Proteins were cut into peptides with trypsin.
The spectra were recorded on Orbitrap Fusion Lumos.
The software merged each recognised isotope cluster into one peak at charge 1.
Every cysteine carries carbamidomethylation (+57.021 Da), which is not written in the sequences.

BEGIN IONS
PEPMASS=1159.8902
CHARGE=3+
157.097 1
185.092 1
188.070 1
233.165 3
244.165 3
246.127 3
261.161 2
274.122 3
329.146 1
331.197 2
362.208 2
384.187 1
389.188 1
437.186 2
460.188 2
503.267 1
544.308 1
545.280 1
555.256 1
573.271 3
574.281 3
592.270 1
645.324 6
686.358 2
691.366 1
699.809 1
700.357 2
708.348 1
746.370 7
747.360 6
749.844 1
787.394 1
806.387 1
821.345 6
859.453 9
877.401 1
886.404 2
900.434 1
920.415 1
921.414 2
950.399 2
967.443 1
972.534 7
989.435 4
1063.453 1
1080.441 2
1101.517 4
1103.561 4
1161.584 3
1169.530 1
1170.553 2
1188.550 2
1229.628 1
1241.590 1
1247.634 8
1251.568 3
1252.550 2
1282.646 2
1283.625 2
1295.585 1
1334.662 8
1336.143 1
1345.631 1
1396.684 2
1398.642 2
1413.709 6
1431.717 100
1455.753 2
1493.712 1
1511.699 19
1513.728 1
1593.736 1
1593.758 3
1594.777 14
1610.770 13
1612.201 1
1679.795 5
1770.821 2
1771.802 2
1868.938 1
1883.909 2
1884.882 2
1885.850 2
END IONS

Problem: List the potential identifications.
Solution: IFTSLEPEHDLNDVCLYPSSGMLLTANESPK
Match probability: 0.99

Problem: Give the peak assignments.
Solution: {"244.165": "y2 +PK", "331.197": "y3 +S", "574.281": "y5 +NE", "645.324": "y6 +A", "746.370": "y7 +T", "859.453": "y8 +L", "972.534": "y9 +L", "1247.634": "y12 +SGM", "1334.662": "y13 +S", "1431.717": "y14 +P", "1594.777": "y15 +Y", "1345.631": "y24++", "261.161": "b2 +IF", "362.208": "b3 +T", "691.366": "b6 +SLE", "1282.646": "b11", "1396.684": "b12 +N", "1511.699": "b13 +D", "1610.770": "b14 +V", "1770.821": "b15 +C", "1883.909": "b16 +L", "157.097": "y3-H2O++", "1229.628": "y12-H2O", "1413.709": "y14-H2O", "544.308": "b5-H2O", "1493.712": "b13-H2O", "747.360": "b13-H2O++", "1593.736": "b14-NH3", "877.401": "b15-NH3++", "233.165": "a2", "185.092": "int. PS", "246.127": "int. CL-CO", "274.122": "int. CL", "329.146": "int. NDV", "389.188": "int. SGML", "437.186": "int. CLY", "460.188": "int. PSSGM", "573.271": "int. PSSGML", "592.270": "int. PEHDL"}

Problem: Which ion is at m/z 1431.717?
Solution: m/z 1431.717 represents y14, namely the last 14 residues (PSSGMLLTANESPK), charge 1+.

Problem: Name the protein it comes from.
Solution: Nucleolar protein 10 (Nol10, Q5RJG1), residues 305 to 335.